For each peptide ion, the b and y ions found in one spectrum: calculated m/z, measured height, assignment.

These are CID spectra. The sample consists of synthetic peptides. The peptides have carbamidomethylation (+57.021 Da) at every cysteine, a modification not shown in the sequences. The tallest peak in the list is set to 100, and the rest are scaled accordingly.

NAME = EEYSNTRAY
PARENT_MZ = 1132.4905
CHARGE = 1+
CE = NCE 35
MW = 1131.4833
m/z	abundance	assignment
874.405	100	y_7
1003.448	46	y_8
880.380	32	b_7
951.417	17	b_8
711.342	7	y_6
510.267	5	y_4
624.310	2	y_5

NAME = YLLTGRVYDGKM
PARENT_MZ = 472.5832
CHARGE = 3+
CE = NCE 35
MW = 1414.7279
m/z	abundance	assignment
570.298	100	y_10(2+)
513.755	15	y_9(2+)
277.155	12	b_2
626.840	4	y_11(2+)
463.232	3	y_8(2+)
278.153	2	y_2
335.175	2	y_3
390.239	2	b_3
541.287	1	b_9(2+)

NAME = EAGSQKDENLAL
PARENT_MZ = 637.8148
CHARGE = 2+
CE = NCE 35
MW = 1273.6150
m/z	abundance	assignment
572.267	100	b_11(2+)
536.749	41	b_10(2+)
1072.491	20	b_10
537.775	16	y_10(2+)
601.294	8	b_6
473.199	7	b_5
573.293	7	y_11(2+)
203.139	6	y_2
480.207	6	b_9(2+)
559.309	5	y_5
959.406	5	b_9
430.266	4	y_4
802.430	4	y_7
845.364	4	b_8
465.748	3	y_8(2+)
509.264	3	y_9(2+)
1074.543	3	y_10
316.223	2	y_3
345.140	2	b_4
358.664	2	b_7(2+)
716.321	2	b_7
930.489	2	y_8
1143.528	2	b_11
201.087	1	b_2
401.719	1	y_7(2+)
1017.521	1	y_9

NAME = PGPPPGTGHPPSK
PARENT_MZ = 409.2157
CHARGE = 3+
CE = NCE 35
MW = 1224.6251
m/z	abundance	assignment
536.283	100	y_11(2+)
399.698	58	b_9(2+)
390.704	44	y_8(2+)
428.250	40	y_4
331.198	35	y_3
487.756	33	y_10(2+)
565.309	26	y_5
155.081	19	b_2
540.267	19	b_12(2+)
349.187	16	b_4
147.113	9	y_1
439.230	9	y_9(2+)
252.134	7	b_3
503.261	7	b_6
283.158	5	y_5(2+)
311.669	5	y_6(2+)
448.225	5	b_10(2+)
622.331	5	y_6
877.453	5	y_9
214.629	2	y_4(2+)
362.193	2	y_7(2+)
974.505	2	y_10

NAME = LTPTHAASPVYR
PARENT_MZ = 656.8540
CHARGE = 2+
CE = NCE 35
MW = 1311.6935
m/z	abundance	assignment
550.298	100	b_5
692.373	15	y_6
621.336	14	y_5
450.738	12	y_8(2+)
763.410	10	y_7
534.303	5	y_4
600.312	5	y_11(2+)
900.469	5	y_8
1098.569	5	y_10
501.262	2	y_9(2+)
1001.516	2	y_9

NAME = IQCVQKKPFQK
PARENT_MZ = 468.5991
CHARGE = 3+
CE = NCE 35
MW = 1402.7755
m/z	abundance	assignment
581.824	100	y_9(2+)
645.853	43	y_10(2+)
519.293	19	y_4
629.308	15	b_5
242.150	14	b_2
501.249	10	b_4
443.252	5	b_7(2+)
388.245	4	y_6(2+)
402.181	3	b_3
647.388	3	y_5
757.403	3	b_6
260.150	2	y_4(2+)
324.197	2	y_5(2+)
565.313	2	b_9(2+)
775.482	2	y_6
147.113	1	y_1

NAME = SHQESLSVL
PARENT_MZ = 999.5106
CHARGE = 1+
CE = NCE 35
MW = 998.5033
m/z	abundance	assignment
868.416	100	b_8
682.315	36	b_6
769.348	26	b_7
482.199	9	b_4
569.231	6	b_5
775.420	6	y_7
353.157	3	b_3
647.361	2	y_6

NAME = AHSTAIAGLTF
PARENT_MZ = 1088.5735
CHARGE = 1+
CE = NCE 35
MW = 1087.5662
m/z	abundance	assignment
822.447	100	b_9
923.495	64	b_10
652.341	23	b_7
709.363	21	b_8
581.304	20	b_6
468.220	5	b_5
621.361	2	y_6
793.445	2	y_8
880.477	2	y_9
692.398	1	y_7
1017.536	1	y_10

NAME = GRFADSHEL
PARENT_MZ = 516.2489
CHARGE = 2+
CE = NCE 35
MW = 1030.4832
m/z	abundance	assignment
450.702	100	b_8(2+)
547.262	54	b_5
386.180	37	b_7(2+)
485.235	27	y_4
771.353	19	b_7
243.121	10	y_4(2+)
634.294	9	b_6
398.203	2	y_3
432.235	2	b_4
818.368	2	y_7

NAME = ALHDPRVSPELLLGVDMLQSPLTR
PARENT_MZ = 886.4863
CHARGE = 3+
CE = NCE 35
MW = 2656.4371
m/z	abundance	assignment
1043.062	100	b_19(2+)
979.032	67	b_18(2+)
1086.578	56	b_20(2+)
573.336	45	y_5
856.970	38	b_16(2+)
721.905	30	y_13(2+)
749.922	30	b_14(2+)
799.457	29	b_15(2+)
664.870	28	b_12(2+)
701.394	27	y_6
922.490	26	b_17(2+)
486.303	24	y_4
1060.546	21	y_9
814.478	18	y_7
1216.635	18	y_11
1111.122	12	y_20(2+)
608.821	11	y_11(2+)
1242.170	11	b_23(2+)
945.519	9	y_8
437.214	8	b_4
1159.614	8	y_10
876.469	7	b_8
1191.646	7	b_22(2+)
487.264	5	b_9(2+)
1102.564	5	b_10
1329.719	5	y_12
1062.596	4	y_19(2+)
1135.104	4	b_21(2+)
1215.648	4	b_11
551.786	3	b_10(2+)
778.447	3	y_14(2+)
1168.636	3	y_21(2+)
1237.165	3	y_22(2+)
1328.732	3	b_12
789.437	2	b_7
984.545	2	y_18(2+)
1441.816	2	b_13
1442.804	2	y_13
322.187	1	b_3
1293.707	1	y_23(2+)

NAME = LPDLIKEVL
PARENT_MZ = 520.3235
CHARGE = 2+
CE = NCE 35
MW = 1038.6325
m/z	abundance	assignment
454.776	100	b_8(2+)
463.781	61	y_8(2+)
908.545	27	b_8
439.255	22	b_4
601.392	16	y_5
714.476	13	y_6
326.171	12	b_3
488.308	12	y_4
405.242	10	b_7(2+)
552.339	9	b_5
829.503	8	y_7
211.144	6	b_2
809.477	6	b_7
415.255	5	y_7(2+)
680.434	5	b_6
926.556	4	y_8
231.170	3	y_2
340.721	3	b_6(2+)
357.742	1	y_6(2+)

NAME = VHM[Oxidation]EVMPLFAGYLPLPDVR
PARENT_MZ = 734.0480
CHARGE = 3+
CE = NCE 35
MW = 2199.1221
m/z	abundance	assignment
696.404	100	y_6
752.870	58	b_13(2+)
614.796	10	b_11(2+)
809.488	8	y_7
857.938	8	b_15(2+)
486.267	6	y_4
550.809	5	y_10(2+)
1029.573	5	y_9
348.706	4	y_6(2+)
274.187	3	y_2
586.286	3	b_10(2+)
972.551	3	y_8
405.248	2	y_7(2+)
743.321	2	b_6
963.978	2	b_17(2+)
1100.527	2	b_9
1504.733	2	b_13
599.351	1	y_5
801.396	1	b_14(2+)
953.458	1	b_8
1013.512	1	b_18(2+)
1228.585	1	b_11
1391.649	1	b_12